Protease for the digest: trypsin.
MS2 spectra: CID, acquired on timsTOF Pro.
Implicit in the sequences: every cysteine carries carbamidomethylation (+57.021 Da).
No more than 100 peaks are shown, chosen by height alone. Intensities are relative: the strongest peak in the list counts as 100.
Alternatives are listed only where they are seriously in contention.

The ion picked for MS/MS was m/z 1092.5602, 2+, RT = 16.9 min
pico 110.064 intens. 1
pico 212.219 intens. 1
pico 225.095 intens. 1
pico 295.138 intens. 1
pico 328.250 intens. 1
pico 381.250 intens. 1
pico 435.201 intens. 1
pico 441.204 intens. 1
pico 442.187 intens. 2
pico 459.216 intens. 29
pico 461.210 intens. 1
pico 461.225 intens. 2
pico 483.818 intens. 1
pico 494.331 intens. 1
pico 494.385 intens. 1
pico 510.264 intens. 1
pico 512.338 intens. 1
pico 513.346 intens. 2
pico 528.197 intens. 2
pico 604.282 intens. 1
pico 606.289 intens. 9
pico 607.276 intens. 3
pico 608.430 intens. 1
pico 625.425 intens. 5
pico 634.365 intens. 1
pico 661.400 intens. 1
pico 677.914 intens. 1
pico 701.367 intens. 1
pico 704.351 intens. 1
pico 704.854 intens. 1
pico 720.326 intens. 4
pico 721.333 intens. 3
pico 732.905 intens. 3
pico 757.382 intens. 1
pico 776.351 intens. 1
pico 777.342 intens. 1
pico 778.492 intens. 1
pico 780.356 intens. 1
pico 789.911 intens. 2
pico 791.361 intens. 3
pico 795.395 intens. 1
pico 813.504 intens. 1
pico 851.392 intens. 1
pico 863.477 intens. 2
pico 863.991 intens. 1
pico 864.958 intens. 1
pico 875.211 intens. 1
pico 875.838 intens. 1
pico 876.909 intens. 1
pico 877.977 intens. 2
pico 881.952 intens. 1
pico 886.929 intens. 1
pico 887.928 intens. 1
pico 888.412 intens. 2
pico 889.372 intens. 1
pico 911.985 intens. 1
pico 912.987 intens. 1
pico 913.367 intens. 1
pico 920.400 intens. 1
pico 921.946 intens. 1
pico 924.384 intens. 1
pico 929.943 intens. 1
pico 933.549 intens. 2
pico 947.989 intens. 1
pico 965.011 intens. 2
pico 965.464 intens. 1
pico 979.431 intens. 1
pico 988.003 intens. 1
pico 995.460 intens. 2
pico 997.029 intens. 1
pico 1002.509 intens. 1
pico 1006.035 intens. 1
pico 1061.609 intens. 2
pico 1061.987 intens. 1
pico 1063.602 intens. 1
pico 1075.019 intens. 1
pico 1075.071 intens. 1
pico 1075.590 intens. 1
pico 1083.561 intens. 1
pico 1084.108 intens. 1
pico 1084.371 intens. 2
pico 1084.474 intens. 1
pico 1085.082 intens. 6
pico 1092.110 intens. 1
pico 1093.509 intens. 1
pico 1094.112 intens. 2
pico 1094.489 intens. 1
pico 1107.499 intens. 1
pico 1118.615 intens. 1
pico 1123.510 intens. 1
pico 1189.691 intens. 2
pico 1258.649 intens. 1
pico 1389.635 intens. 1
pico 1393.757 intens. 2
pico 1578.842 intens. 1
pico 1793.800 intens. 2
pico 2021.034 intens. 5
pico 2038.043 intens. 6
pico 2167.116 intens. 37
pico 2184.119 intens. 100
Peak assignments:
441.204: y4-18
442.187: y4-17
459.216: y4
494.331: b5-18
512.338: b5
606.289: y5
625.425: b6
720.326: y6
721.333: y6 M+1
732.905: b15^2
778.492: b8-18
780.356: y15^2
789.911: b16^2
791.361: y7
911.985: b18^2
929.943: y18^2
933.549: b9
995.460: y9
1061.609: b10
1083.561: parent-18^2
1118.615: b11
1123.510: y11
1189.691: b12
1393.757: b14
1578.842: b16
2021.034: b20-17
2038.043: b20
2184.119: parent
Call: VLLSVLGNHQGAGFANFPSQQ (0.99)
Chemical formula: C98H150N28O29; Theoretical neutral mass: 2183.1124 Da; Intensity explained: 61%; Bonds covered: 13 of 20; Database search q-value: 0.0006; Precursor neutral mass: 2183.106 Da; Peptide ends: one end was not made by the enzyme